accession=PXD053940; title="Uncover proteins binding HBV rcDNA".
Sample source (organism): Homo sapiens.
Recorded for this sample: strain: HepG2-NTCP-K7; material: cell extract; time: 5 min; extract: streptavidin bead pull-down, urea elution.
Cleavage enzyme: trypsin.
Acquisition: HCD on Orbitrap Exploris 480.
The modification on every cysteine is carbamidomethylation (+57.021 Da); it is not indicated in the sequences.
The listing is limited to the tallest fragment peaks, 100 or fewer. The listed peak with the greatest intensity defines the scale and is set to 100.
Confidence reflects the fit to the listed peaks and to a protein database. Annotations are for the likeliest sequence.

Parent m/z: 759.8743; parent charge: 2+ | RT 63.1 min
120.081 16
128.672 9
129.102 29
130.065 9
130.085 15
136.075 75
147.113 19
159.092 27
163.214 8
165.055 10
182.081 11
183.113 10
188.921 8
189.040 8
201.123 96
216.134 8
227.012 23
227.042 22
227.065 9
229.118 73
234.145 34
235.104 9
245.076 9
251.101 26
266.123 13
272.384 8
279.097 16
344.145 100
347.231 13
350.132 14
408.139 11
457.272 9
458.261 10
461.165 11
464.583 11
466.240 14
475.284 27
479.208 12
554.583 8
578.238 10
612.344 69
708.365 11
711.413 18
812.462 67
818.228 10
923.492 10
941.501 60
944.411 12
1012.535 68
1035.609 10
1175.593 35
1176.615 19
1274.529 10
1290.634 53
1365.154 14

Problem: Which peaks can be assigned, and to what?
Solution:
  147.113 y1 +K
  234.145 y2 +S
  347.231 y3 +L
  475.284 y4 +Q
  612.344 y5 +H
  711.413 y6 +V
  812.462 y7 +T
  941.501 y8 +E
  1012.535 y9 +A
  1175.593 y10 +Y
  1290.634 y11 +D
  229.118 b2 +VE
  344.145 b3 +D
  578.238 b5 +YA
  129.102 y1-H2O
  130.085 y1-NH3
  216.134 y2-H2O
  457.272 y4-H2O
  458.261 y4-NH3
  923.492 y8-H2O
  201.123 a2
  227.065 internal-ED-H2O
  245.076 internal-ED
  251.101 internal-DY-CO
  266.123 internal-HQ
  279.097 internal-DY
  350.132 internal-DYA
  408.139 internal-EDY
  466.240 internal-TVHQ
  136.075 Y immonium

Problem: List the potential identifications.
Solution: VEDYAETVHQLSK [0.99]

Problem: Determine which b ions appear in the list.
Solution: b2, b3 and b5.

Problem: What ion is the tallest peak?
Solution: m/z 344.145 is labelled b3, which refers to the first 3 residues (VED), charge 1+.

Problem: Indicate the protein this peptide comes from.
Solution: Spectrin beta chain, non-erythrocytic 1 (SPTBN1, Q01082), residues 1641 to 1653.

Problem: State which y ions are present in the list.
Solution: y1, y2, y3, y4, y5, y6, y7, y8, y9, y10 and y11.